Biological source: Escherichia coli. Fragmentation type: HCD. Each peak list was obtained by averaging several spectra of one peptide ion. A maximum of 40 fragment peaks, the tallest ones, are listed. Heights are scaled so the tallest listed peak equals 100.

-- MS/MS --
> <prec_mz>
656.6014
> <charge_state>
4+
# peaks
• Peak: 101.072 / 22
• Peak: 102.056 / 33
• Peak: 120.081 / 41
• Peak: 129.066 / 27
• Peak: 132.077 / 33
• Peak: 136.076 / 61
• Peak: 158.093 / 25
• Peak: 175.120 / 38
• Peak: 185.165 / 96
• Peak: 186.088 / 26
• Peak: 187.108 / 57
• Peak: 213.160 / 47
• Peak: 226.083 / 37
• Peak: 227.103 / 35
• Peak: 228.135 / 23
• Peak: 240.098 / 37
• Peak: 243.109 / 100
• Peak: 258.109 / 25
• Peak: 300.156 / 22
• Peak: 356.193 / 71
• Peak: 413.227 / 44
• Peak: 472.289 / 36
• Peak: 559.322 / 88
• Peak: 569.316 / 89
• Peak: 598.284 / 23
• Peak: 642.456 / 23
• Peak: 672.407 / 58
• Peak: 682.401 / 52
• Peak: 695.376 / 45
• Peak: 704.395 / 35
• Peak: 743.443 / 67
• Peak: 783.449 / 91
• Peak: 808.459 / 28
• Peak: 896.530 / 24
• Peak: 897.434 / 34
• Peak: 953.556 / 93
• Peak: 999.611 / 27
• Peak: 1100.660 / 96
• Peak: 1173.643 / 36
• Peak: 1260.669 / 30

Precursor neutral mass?
From (m/z − 1.00728) × 4 we get 2622.376 Da.

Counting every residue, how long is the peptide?
The peptide has 24 residues.

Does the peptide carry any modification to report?
No, none.

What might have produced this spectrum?
NQLPELIEQINASGYGLTLGVHTR
How sure: 99%

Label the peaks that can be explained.
b2 = 243.109 | y9 = 953.556 | y7 = 783.449 | y5 = 569.316 | b3 = 356.193 | Y immonium = 136.076 | y6 = 682.401 | b6 = 695.376 | y3 = 413.227 | y1 = 175.120 | int. EQ-H2O = 240.098 | b2-NH3 = 226.083 | y11 = 1173.643 | int. PE = 227.103 | E immonium = 102.056 | y12 = 1260.669 | b7 = 808.459 | int. NA = 186.088 | int. EQ = 258.109 | y1-NH3 = 158.093 | y8 = 896.530 | int. IN = 228.135 | Q immonium = 101.072

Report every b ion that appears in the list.
b2, b3, b6 and b7.

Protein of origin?
Bifunctional protein PutA (putA, P09546), residues 1032 to 1055.